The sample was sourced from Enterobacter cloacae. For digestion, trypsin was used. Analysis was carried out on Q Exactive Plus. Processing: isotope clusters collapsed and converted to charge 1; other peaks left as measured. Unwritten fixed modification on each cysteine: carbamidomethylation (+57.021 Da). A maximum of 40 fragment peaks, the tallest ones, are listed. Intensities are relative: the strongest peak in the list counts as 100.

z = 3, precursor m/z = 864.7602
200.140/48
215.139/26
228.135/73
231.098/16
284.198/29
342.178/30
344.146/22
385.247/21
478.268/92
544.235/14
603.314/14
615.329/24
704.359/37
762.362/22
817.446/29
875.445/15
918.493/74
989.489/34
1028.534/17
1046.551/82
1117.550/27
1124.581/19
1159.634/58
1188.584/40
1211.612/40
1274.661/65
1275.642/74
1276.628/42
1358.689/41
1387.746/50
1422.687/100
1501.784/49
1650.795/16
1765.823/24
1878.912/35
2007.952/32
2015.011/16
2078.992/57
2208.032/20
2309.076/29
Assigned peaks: 478.27 y(4), 615.33 y(5), 762.36 y(6), 875.45 y(7), 989.49 y(8), 1117.55 y(9), 1188.58 y(10), 1422.69 y(12), 1650.80 y(14), 1765.82 y(15), 1878.91 y(16), 2007.95 y(17), 2078.99 y(18), 2208.03 y(19), 2309.08 y(20), 284.20 b(3), 385.25 b(4), 1124.58 y(10)-CH4SO, 1211.61 y(11)-CH4SO, 1358.69 y(12)-CH4SO, 344.15 LDD internal
Shortlist:
1) GLLTEAELDDIFSAQNLM[+15.9949]HPAYK	99%
Mods: oxidation on M18
Theoretical neutral mass: 2591.2578 Da
Precursor error: +0.4 ppm
Intensity explained: 48%
Bond coverage: 15 of 22
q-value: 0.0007
Neutral mass: 2591.259 Da